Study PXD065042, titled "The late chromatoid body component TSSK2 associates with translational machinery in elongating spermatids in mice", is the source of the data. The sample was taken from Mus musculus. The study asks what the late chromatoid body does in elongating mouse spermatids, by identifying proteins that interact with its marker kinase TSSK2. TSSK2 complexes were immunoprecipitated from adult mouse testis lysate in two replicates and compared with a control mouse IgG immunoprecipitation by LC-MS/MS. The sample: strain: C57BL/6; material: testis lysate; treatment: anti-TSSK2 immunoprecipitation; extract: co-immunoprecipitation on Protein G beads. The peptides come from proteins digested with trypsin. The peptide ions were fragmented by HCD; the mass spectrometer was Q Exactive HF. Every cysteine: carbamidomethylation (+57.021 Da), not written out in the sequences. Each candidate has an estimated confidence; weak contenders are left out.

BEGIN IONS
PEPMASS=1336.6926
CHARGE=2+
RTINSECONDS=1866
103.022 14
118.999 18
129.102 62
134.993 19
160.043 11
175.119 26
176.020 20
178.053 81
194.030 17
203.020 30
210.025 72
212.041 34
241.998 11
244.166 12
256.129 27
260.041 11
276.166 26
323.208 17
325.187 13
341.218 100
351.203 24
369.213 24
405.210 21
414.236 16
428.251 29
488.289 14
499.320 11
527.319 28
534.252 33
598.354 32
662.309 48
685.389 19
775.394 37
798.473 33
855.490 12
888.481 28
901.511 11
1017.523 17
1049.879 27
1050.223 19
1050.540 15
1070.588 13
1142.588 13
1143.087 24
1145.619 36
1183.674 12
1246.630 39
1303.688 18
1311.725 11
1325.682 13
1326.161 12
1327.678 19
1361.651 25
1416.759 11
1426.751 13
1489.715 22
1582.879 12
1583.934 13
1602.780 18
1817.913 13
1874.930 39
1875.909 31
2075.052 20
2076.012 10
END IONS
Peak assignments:
y1 175.119
y2 276.166
y3 405.210
y4 534.252
y5 662.309
y6 775.394
y7 888.481
y8 1017.523
y10 1246.630
y11 1361.651
y12 1489.715
y13 1602.780
y16 1874.930
y18 2075.052
b4 428.251
b5 527.319
b6 598.354
b7 685.389
b8 798.473
b9 855.490
b11 1070.588
b12 1183.674
b13 1311.725
b14 1426.751
precursor-H2O 2+ 1327.678
internal AKDV 414.236
Candidate: LAKDVASLGSQLQDTQELLQEETR - 99%
Monoisotopic mass: 2671.3665 Da; Precursor mass error: +1.6 ppm; Intensity explained: 41%; Bond coverage: 18 of 23; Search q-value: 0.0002; Precursor neutral mass: 2671.371 Da; Order not fixed by the main ion series: L1-D4, S10-Q11, T15-Q16